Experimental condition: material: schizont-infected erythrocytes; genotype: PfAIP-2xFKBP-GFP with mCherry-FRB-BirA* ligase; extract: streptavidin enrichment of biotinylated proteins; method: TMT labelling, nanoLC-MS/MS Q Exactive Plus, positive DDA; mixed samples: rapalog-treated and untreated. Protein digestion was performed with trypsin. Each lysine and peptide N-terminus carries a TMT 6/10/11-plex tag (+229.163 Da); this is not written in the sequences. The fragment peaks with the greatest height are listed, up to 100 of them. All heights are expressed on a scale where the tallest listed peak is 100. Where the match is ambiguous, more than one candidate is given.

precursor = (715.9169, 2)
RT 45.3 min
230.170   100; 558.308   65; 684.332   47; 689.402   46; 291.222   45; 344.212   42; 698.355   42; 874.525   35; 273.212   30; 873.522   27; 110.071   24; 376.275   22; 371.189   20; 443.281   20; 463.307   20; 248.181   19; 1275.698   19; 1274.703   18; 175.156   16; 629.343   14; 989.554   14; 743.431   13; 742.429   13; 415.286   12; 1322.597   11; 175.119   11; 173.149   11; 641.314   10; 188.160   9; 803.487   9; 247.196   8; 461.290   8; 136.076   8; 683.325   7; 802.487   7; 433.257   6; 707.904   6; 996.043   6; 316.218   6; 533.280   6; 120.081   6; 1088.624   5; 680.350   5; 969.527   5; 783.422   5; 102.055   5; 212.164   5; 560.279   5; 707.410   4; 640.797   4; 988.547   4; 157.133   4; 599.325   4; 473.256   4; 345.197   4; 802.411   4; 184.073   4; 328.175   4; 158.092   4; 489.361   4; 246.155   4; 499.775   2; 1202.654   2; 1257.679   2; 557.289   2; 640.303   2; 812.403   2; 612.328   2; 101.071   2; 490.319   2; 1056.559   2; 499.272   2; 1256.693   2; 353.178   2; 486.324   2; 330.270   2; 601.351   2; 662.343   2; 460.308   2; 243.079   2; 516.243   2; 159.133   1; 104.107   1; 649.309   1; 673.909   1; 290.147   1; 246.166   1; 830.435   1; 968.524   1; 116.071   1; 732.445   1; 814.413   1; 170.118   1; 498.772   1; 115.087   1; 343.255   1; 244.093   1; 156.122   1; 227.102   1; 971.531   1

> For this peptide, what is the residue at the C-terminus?
Lysine (K)

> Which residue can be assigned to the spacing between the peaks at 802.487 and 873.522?
The residue matching the gap of 71.035 is alanine (A), residue mass 71.037.

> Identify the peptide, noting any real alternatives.
NVN(deam)ALPESK [0.99]

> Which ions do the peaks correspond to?
230.170 tag ion; 558.308 b(3)+; 689.402 y(4)+; 344.212 b(1)+; 873.522 y(6)+; 376.275 y(1)+; 443.281 b(2)+; 463.307 y(2)+; 629.343 b(4)+; 742.429 b(5)+; 415.286 a(2)+; 802.487 y(5)+; 316.218 a(1)+; 102.055 imm. E; 988.547 y(7)+; 601.351 a(4)+; 968.524 b(7)+; 971.531 y(7)-NH3+

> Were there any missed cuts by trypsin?
No.

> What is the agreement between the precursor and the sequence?
Computed m/z 715.9164, giving +0.7 ppm error.

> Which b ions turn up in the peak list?
b1, b2, b3, b4, b5 and b7.